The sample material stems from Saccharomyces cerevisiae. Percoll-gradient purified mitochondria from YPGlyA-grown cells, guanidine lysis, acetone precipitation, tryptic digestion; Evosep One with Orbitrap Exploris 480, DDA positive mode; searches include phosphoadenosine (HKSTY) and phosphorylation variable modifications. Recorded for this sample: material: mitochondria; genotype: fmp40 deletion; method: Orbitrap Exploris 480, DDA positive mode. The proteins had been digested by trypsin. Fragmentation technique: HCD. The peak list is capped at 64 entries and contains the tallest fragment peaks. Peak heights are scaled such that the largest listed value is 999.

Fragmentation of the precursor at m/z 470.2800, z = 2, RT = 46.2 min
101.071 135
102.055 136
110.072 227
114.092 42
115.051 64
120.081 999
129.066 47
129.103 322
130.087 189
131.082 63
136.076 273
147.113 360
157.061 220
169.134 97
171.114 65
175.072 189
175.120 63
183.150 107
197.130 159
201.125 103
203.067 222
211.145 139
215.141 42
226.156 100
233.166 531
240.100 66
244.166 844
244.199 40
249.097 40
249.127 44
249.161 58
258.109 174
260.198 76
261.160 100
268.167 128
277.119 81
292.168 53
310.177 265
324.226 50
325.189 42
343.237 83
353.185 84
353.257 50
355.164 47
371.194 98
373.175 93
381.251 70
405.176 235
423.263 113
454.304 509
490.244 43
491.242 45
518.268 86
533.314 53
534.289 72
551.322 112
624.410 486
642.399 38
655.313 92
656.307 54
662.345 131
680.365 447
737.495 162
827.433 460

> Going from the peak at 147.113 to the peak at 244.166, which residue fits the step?
Gap: 97.053 | Match: proline (P) | Residue mass: 97.053

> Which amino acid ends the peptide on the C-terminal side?
K = lysine.

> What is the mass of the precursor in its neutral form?
Taking the proton mass 1.00728 off the m/z and then multiplying by 2 gives 938.545 Da.

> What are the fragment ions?
- 147.113: y1
- 244.166: y2
- 454.304: y4
- 624.410: y6
- 737.495: y7
- 203.067: b2
- 373.175: b4
- 129.103: y1-H2O
- 130.087: y1-NH3
- 226.156: y2-H2O
- 355.164: b4-H2O
- 175.072: a2
- 268.167: internal-GIP
- 381.251: internal-IGIP

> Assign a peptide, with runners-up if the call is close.
1) SDIGIPLPK - near certain, 99%

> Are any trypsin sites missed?
There are none.